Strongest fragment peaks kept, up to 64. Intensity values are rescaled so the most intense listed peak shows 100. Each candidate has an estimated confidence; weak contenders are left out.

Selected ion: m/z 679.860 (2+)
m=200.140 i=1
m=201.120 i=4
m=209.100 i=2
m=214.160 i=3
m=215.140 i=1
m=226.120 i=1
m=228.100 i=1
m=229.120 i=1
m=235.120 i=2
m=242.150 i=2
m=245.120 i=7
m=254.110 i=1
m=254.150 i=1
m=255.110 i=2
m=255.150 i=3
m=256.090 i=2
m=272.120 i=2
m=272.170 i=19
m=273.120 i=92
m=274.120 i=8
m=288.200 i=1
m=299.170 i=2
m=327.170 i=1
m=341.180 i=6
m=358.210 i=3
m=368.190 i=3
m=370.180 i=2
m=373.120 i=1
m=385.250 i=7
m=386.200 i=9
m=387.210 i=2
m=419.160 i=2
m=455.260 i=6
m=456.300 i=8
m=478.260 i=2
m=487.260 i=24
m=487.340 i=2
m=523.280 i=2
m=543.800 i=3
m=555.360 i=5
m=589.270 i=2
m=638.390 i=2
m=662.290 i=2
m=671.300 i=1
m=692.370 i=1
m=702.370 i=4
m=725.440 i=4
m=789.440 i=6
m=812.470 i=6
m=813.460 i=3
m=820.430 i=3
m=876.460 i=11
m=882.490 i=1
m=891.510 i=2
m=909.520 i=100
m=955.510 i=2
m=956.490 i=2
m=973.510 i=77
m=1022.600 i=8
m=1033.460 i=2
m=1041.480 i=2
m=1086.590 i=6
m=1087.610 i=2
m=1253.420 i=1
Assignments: 272.17 [y2 +PR], 385.25 [y3 +L], 456.30 [y4 +A], 555.36 [y5 +V], 789.44 [y7 +SM(+15.99)], 876.46 [y8 +S], 973.51 [y9 +P], 487.26 [y9++], 1086.59 [y10 +L], 543.80 [y10++], 273.12 [b3 +SGQ], 386.20 [b4 +L], 255.15 [y2-NH3], 955.51 [y9-H2O], 956.49 [y9-NH3], 455.26 [y9-CH4SO++], 478.26 [y9-H2O++], 1022.60 [y10-CH4SO], 255.11 [b3-H2O], 256.09 [b3-NH3], 368.19 [b4-H2O], 245.12 [a3], 358.21 [a4], 242.15 [int(QL)], 299.17 [int(GQL)], 419.16 [int(PSSM(+15.99))]
Assignment: SGQLPSSM(+15.99)VALPR
Confidence: 0.99
Next best: none found
Theoretical neutral mass: 1357.7024 Da; Explained intensity: 63%; Backbone bonds with an ion: 8 of 12; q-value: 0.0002; Neutral mass: 1357.705 Da; Order not fixed by the main ion series: S1-Q3, S7-M8, P12-R13

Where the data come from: Sample: Rattus norvegicus. Protease: trypsin. For these measurements the instrument was Q Exactive HF-X.